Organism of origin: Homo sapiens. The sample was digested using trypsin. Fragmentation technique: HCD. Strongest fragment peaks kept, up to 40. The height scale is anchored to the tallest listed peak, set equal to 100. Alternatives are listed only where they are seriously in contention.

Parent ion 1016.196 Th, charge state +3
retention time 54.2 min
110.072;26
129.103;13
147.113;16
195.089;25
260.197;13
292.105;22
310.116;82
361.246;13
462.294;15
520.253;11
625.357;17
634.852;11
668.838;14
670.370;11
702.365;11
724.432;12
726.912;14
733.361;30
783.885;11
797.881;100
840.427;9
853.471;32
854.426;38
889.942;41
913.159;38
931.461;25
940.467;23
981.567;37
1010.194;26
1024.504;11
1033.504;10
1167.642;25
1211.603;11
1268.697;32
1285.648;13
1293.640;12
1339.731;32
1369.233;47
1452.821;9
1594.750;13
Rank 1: HGDPIPRVEYTAEEIATWKEVYTTLK
Est. probability: 99%
Modified residues: none; Chemical formula: C139H212N34O43; Calculated monoisotopic mass: 3045.5448 Da; Matched intensity: 94%; Protein match: Tyrosine 3-monooxygenase (TH, P07101); Position in protein: 246-271; Precursor neutral mass: 3045.566 Da; Order not shown by the fragments: H1-G2, P4-I5, P6-A12
Peak assignments:
110.07: immonium H
129.10: y1-H2O
147.11: y1
195.09: b2
260.20: y2
292.11: b3-H2O
310.12: b3
361.25: y3
462.29: y4
520.25: b5
625.36: y5
634.85: y10++
668.84: b12++
670.37: y11++
724.43: y6
726.91: y12++
733.36: b13++
797.88: b14++
853.47: y7
854.43: b15++
889.94: b16++
913.16: y23+++
931.46: b17-H2O++
940.47: b17++
981.57: y8
1010.19: precursor-H2O+++
1024.50: b18-H2O++
1033.50: b18++
1167.64: y9
1211.60: b21++
1268.70: y10
1339.73: y11
1369.23: y23++
1452.82: y12
1594.75: b14